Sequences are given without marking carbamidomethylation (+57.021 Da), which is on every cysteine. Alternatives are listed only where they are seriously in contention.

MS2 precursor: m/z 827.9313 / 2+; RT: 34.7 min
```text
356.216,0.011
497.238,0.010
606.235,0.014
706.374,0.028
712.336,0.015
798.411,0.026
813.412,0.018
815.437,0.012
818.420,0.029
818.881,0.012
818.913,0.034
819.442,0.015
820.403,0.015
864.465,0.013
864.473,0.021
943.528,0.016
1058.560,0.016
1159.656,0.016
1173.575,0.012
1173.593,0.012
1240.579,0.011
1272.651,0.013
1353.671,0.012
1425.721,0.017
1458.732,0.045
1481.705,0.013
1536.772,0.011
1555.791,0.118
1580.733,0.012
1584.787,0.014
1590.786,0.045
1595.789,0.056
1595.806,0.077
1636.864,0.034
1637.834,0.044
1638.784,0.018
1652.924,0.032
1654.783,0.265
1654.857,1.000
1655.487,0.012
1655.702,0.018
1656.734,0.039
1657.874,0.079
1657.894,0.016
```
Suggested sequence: VPWVDDKGEIQVNR (90%)
Formula: C73H115N21O23
Monoisotopic mass: 1653.8475 Da
Precursor mass error: +0.3 ppm
Explained intensity: 56%
Cleavages seen: 7 of 13
Residues the ladder does not order: G8-R14
Identified fragments: 815.437 y7; 943.528 y8; 1058.560 y9; 1173.593 y10; 1272.651 y11; 1458.732 y12; 1555.791 y13; 712.336 b6; 798.411 y7-NH3; 818.913 prec-H2O²⁺; 1654.857 prec

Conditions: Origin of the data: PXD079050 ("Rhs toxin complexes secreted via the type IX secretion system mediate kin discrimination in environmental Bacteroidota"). The sample was prepared from Chryseobacterium nematophagum. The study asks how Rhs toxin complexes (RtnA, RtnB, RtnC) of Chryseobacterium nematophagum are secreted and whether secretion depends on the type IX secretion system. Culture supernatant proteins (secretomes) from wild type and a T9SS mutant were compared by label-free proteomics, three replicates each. Conditions of this sample: material: culture supernatant (secreted proteins); time: overnight culture; extract: TCA precipitation. Proteolysis was carried out with trypsin. Data were collected on timsTOF HT.